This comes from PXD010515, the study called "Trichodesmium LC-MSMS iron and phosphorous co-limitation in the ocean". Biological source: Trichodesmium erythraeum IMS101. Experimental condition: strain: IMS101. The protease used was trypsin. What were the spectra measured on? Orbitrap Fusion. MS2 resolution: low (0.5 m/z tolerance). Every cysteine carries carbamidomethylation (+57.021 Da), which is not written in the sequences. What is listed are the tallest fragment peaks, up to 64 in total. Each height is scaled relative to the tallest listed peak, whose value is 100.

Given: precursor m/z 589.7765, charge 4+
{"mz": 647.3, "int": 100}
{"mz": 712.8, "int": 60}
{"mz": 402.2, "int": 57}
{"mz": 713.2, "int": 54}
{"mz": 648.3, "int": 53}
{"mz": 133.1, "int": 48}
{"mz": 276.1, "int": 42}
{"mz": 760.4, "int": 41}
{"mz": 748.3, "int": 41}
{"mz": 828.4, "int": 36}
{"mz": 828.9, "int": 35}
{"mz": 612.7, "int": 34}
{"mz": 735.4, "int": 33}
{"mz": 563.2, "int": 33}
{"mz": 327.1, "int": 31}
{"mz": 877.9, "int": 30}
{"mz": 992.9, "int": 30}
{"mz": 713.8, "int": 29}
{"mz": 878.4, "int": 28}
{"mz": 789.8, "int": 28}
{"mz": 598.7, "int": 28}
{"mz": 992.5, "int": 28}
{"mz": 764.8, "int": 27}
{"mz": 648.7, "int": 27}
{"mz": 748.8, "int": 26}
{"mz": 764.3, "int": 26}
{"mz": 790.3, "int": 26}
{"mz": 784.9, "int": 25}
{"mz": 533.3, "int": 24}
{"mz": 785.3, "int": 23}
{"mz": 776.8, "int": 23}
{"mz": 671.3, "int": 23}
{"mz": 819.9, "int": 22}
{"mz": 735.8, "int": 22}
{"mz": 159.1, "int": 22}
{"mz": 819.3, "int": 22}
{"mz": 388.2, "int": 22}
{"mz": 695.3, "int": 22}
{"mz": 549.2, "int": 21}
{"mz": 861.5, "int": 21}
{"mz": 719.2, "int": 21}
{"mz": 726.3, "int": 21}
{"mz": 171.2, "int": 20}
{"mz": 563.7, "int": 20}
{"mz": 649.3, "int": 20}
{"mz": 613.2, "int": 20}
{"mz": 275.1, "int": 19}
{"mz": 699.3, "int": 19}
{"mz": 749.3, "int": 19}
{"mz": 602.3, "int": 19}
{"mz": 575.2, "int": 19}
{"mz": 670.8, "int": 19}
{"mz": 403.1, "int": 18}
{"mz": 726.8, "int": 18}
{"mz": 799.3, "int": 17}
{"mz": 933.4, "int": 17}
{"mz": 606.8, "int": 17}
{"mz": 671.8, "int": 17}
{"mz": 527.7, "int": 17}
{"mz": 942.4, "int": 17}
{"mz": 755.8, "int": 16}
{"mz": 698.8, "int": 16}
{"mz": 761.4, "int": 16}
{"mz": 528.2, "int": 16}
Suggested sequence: DCPTQVSVEAVAEATINCLLK and a calcium ion in place of two protons (+37.947 Da), position not fixed by the fragments - fairly confident
Protein match: Probable fructose-bisphosphate aldolase class 1 (Tery_1687, Q114W6)
Organism: Trichodesmium erythraeum
Measured neutral mass: 2355.077 Da
Identified fragments:
y5 647.3
b13^2 712.8
b2 276.1
y6 760.4
b14^2 748.3
y15^2 828.4
b11^2 612.7
y13^2 735.4
b10^2 563.2
y16^2 877.9
y18^2 or b18^2 992.5
y14^2 784.9
y4 533.3
y7 861.5
b5 602.3
y17^2 942.4
y6 iso1 761.4